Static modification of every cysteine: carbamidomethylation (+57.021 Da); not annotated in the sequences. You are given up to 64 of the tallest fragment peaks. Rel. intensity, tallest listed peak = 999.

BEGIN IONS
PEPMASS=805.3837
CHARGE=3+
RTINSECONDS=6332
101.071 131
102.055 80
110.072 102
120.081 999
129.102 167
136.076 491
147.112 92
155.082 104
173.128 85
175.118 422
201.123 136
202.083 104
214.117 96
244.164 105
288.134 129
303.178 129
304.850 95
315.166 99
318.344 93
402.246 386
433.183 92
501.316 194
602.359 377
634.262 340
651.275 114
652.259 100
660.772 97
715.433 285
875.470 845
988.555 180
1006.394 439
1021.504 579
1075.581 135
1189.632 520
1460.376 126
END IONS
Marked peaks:
y1 +R	175.118
y2 +Q	303.178
y3 +V	402.246
y4 +V	501.316
y5 +T	602.359
y6 +L	715.433
y7 +C	875.470
y8 +L	988.555
y9 +S	1075.581
y10 +N	1189.632
int SL-CO	173.128
int SL	201.123
int NS	202.083
int SVQ	315.166
imm(Q)	101.071
imm(E)	102.055
imm(F)	120.081
Top candidate: [Acetyl]-M[Oxidation]GFCSVQEDINSLCLTVVQR (confidence 0.90)
Mods: acetylation on the N-terminus and oxidation on M1; Elemental formula: C100H164N28O35S3; Monoisotopic mass: 2413.1076 Da; Precursor mass error: +9.0 ppm; Intensity explained: 60%; Bond coverage: 10 of 19; Neutral mass: 2413.129 Da; Residues the ladder does not order: M1-I10

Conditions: organism=Homo sapiens. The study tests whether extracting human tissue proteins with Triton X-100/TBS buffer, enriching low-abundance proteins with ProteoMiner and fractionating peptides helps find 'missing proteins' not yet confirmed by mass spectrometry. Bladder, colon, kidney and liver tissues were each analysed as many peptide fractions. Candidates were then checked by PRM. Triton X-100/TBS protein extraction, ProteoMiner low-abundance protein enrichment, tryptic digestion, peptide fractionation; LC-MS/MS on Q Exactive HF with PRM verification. Sample details: material: liver tissue; method: LC-MS/MS, Q Exactive HF. Protease for the digest: trypsin. The technique used to fragment the peptides was HCD.